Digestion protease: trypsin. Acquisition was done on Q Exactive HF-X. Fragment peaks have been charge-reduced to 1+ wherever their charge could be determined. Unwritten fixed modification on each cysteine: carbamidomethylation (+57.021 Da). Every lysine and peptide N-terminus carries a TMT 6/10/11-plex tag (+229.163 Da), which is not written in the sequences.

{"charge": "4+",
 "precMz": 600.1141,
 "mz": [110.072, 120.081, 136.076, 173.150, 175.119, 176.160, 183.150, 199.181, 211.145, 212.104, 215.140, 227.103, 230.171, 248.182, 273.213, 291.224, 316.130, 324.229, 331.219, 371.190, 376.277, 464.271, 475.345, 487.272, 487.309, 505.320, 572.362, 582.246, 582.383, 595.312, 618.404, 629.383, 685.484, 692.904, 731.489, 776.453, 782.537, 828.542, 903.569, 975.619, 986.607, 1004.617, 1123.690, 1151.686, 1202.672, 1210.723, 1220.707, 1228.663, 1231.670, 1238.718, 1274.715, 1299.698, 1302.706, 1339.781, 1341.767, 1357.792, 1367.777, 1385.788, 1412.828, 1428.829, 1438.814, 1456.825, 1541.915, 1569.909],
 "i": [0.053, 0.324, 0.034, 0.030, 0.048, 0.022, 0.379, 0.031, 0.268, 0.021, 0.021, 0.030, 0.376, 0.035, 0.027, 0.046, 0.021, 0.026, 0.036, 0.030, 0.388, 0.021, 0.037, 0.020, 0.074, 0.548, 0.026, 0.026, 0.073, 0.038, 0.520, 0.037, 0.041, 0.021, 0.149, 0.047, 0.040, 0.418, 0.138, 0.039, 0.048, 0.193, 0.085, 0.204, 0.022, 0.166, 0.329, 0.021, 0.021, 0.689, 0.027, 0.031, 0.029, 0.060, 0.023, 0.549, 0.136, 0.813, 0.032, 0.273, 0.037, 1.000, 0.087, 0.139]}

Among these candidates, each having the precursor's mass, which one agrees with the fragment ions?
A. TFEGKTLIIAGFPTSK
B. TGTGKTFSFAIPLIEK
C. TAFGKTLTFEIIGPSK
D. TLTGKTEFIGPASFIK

B; TGTGKTFSFAIPLIEK.

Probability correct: 99%
Interpreted peaks:
120.081	imm F
183.150	int IP-CO
211.145	int IP
230.171	tag ion
324.229	int IPL
331.219	b(1)
376.277	y(1)
487.309	y(2)-H2O
505.320	y(2)
618.404	y(3)
731.489	y(4)
776.453	b(11)-H2O(2+)
828.542	y(5)
903.569	b(5)
986.607	b(6)-H2O
1004.617	b(6)
1123.690	a(7)
1151.686	b(7)
1210.723	a(8)
1220.707	b(8)-H2O
1238.718	b(8)
1357.792	a(9)
1367.777	b(9)-H2O
1385.788	b(9)
1428.829	a(10)
1438.814	b(10)-H2O
1456.825	b(10)
1541.915	a(11)
1569.909	b(11)